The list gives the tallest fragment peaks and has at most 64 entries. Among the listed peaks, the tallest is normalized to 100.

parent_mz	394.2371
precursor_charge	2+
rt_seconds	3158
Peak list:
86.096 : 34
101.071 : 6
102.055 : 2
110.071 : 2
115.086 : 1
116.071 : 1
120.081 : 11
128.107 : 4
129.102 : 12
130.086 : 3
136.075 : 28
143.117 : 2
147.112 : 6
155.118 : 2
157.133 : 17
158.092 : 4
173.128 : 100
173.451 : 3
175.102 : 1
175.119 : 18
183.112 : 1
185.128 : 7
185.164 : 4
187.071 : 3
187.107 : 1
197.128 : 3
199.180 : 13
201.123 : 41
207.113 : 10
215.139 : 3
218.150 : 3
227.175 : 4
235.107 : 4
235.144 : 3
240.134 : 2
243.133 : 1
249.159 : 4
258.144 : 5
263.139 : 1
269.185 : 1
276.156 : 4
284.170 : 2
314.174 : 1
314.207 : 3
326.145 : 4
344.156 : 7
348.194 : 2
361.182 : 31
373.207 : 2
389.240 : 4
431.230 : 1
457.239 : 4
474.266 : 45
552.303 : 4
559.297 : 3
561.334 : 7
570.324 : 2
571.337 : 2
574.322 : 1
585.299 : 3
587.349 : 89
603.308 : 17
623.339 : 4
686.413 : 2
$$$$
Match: TVIIGER [near certain]
Elemental formula: C34H62N10O11; Calculated mass: 786.4600 Da; Precursor mass error: -0.4 ppm; Matched intensity: 65%; Cleavages seen: 5 of 6; Order not fixed by the main ion series: G5-E6
Peaks accounted for: imm(L/I) at 86.10 | imm(E) at 102.06 | y1-NH3 at 158.09 | a2 at 173.13 | y1 at 175.12 | b2-H2O at 183.11 | int(GE) at 187.07 | int(II-CO) at 199.18 | b2 at 201.12 | int(II) at 227.18 | b3 at 314.21 | y3-NH3 at 344.16 | y3 at 361.18 | y4-NH3 at 457.24 | y4 at 474.27 | y5-NH3 at 570.32 | y5 at 587.35 | y6 at 686.41

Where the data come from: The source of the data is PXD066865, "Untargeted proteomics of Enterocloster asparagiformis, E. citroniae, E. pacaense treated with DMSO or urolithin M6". Sample details: material: cell lysate; treatment: vehicle (DMSO); time: 4 h. The digesting enzyme was trypsin. These spectra were measured on Orbitrap Fusion.